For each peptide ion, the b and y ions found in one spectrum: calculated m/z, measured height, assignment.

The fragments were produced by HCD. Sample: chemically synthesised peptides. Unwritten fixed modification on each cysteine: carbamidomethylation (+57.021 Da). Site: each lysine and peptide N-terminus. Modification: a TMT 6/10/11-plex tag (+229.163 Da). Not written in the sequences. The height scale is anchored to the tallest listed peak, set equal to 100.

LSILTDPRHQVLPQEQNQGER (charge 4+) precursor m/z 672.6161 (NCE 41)
175.119,20 = y1
304.162,3 = y2
343.254,18 = b1
361.183,12 = y3
430.286,25 = b2
464.272,8 = b10 3+
489.242,10 = y4
497.294,4 = b11 3+
543.370,39 = b3
563.345,13 = b8 2+
603.284,17 = y5
631.875,23 = b9 2+
656.454,14 = b4
695.904,16 = b10 2+
731.343,9 = y6
745.438,7 = b11 2+
757.502,6 = b5
801.980,4 = b12 2+
860.386,21 = y7
872.529,100 = b6
988.444,9 = y8
1085.497,28 = y9

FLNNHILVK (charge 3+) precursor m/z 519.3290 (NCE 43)
376.276,81 = y1
377.239,33 = b1
428.237,17 = b5 2+
475.344,59 = y2
484.779,2 = b6 2+
490.323,24 = b2
588.428,82 = y3
604.366,58 = b3
701.512,16 = y4
718.409,100 = b4
855.467,6 = b5

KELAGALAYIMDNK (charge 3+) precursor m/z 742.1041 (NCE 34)
358.739,5 = b2 2+
368.697,3 = y4 2+
376.276,7 = y1
415.281,6 = b3 2+
425.239,2 = y5 2+
450.800,7 = b4 2+
479.310,9 = b5 2+
490.319,24 = y2
506.770,1 = y6 2+
514.829,39 = b6 2+
571.371,53 = b7 2+
605.346,24 = y3
606.889,100 = b8 2+
688.421,51 = b9 2+
736.386,39 = y4
744.963,19 = b10 2+
810.483,3 = b11 2+
849.470,13 = y5
867.997,5 = b12 2+
1012.534,8 = y6
1028.651,2 = b6
1083.571,5 = y7
1141.734,2 = b7
1196.655,1 = y8
1212.772,3 = b8
1375.835,1 = b9

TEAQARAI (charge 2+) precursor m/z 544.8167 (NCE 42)
132.102,20 = y1
203.139,20 = y2
331.218,24 = b1
359.240,12 = y3
430.277,15 = y4
443.751,56 = b6 2+
460.260,66 = b2
479.269,15 = b7 2+
531.298,83 = b3
558.336,10 = y5
629.373,59 = y6
659.356,100 = b4
730.393,49 = b5
758.416,34 = y7

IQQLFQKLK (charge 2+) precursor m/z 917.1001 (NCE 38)
343.254,100 = b1
376.276,78 = y1
471.313,74 = b2
487.842,5 = y4 2+
489.360,39 = y2
561.376,7 = y5 2+
599.371,83 = b3
617.918,5 = y6 2+
672.924,30 = b7 2+
681.947,12 = y7 2+
712.456,53 = b4
729.466,18 = b8 2+
745.977,26 = y8 2+
846.618,42 = y3
859.524,31 = b5
974.676,22 = y4
987.582,28 = b6
1121.745,43 = y5
1234.829,16 = y6
1344.840,17 = b7
1362.887,11 = y7
1457.924,11 = b8
1490.946,16 = y8

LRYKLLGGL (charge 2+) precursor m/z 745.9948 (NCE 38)
132.102,8 = y1
189.123,4 = y2
246.145,4 = y3
343.254,30 = b1
499.355,24 = b2
510.342,42 = b4 2+
566.884,80 = b5 2+
574.871,15 = y8 2+
623.426,100 = b6 2+
651.937,49 = b7 2+
662.419,11 = b3
680.447,60 = b8 2+
829.571,14 = y6
992.634,22 = y7
1132.761,7 = b5
1148.735,9 = y8

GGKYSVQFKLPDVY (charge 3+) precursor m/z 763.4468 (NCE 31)
182.081,12 = y1
281.150,12 = y2
432.771,18 = b4 2+
476.287,53 = b5 2+
493.229,41 = y4
525.821,65 = b6 2+
589.850,100 = b7 2+
606.313,18 = y5
663.385,35 = b8 2+
842.013,71 = b9 2+
898.556,59 = b10 2+
963.571,24 = y6
1004.595,12 = b12 2+
1050.635,6 = b6
1110.640,18 = y7
1238.698,12 = y8

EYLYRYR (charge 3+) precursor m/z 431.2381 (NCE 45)
175.119,44 = y1
247.645,2 = y3 2+
329.177,3 = y4 2+
338.182,24 = y2
359.213,100 = b1
385.719,3 = y5 2+
467.251,4 = y6 2+
494.283,29 = y3
522.276,39 = b2
635.360,7 = b3
657.347,1 = y4
770.431,2 = y5
798.424,1 = b4